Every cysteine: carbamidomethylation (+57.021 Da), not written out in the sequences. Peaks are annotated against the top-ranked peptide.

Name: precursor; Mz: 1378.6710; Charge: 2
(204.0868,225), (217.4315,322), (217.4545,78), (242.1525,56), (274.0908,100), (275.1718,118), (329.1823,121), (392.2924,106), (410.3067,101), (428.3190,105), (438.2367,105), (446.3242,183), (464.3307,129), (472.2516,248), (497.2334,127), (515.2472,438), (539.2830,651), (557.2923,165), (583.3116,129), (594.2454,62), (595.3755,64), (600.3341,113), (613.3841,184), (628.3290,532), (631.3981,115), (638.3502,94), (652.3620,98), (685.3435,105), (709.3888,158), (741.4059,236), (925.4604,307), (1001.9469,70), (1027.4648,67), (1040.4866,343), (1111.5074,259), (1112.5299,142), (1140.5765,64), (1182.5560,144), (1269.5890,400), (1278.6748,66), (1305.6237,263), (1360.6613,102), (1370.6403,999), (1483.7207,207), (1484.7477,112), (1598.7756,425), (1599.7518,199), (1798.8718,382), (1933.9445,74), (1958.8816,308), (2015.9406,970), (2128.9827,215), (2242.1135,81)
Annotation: 275.1718: y2, 438.2367: y3, 539.2830: y4, 638.3502: y5, 709.3888: y6, 925.4604: y8, 1040.4866: y9, 1111.5074: y10, 1182.5560: y11, 1269.5890: y12, 1370.6403: y13, 1483.7207: y14, 1598.7756: y15, 1798.8718: y17, 1958.8816: y18, 2015.9406: y19, 2128.9827: y20, 2242.1135: y21, 515.2472: b6, 628.3290: b7, 741.4059: b8, 1112.5299: y21-H2O²⁺, 497.2334: b6-H2O, 1140.5765: b12-H2O, 600.3341: a7, 329.1823: int(SGAL)
Possible peptides:
  ALDSGALLGCSIDITSAADSEAVTYQK: 0.99
Chemical formula: C116H190N30O45S
Calculated monoisotopic mass: 2755.3222 Da
Mass error: +1.9 ppm
Matched intensity: 69%
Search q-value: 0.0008
From protein: calpain-2 (capn2a, Q5BLH5)
Position in protein: 231-257
Residues whose order the peaks leave open: A1-A6, S11-I12, S20-E21, Q26-K27

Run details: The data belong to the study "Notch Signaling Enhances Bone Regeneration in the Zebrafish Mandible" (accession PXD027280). The sample originates from Danio rerio. The sample: material: regenerating mandible tissue. The proteins were cleaved with trypsin. Measured on Q Exactive HF. Multiply charged fragments may be listed at their singly charged m/z, since the data were charge-deconvoluted.